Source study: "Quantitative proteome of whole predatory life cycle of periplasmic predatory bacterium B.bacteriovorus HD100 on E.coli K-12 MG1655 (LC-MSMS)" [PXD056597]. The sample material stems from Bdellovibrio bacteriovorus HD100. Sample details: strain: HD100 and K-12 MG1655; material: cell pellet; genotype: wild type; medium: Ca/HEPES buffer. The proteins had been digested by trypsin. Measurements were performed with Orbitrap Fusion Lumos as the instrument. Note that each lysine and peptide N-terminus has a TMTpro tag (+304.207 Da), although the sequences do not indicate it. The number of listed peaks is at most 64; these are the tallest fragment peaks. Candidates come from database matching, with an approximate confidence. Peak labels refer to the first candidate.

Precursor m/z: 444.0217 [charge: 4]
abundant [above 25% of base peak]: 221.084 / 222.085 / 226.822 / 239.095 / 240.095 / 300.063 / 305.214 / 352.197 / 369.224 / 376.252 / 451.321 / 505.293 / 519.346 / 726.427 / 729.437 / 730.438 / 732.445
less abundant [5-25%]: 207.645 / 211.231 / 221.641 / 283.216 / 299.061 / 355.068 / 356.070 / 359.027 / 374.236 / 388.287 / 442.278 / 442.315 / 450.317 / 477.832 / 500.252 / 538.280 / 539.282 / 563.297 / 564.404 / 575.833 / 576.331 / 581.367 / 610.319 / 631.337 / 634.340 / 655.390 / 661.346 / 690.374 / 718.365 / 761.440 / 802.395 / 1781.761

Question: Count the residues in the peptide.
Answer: Residues: 8.

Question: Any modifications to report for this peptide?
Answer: The answer is no.

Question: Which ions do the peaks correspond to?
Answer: 305.214 tag ion | 376.252 b(1) | 442.315 y(2)(2+) | 451.321 y(1) | 477.832 y(3)(2+) | 505.293 b(2) | 576.331 b(3) | 690.374 b(4) | 802.395 b(5)-17

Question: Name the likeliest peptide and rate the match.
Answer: {"AEANEAKK": "99%"}

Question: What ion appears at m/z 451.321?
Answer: The peak at m/z 451.321 comes from y(1), that is, the last residue (K), charge 1+.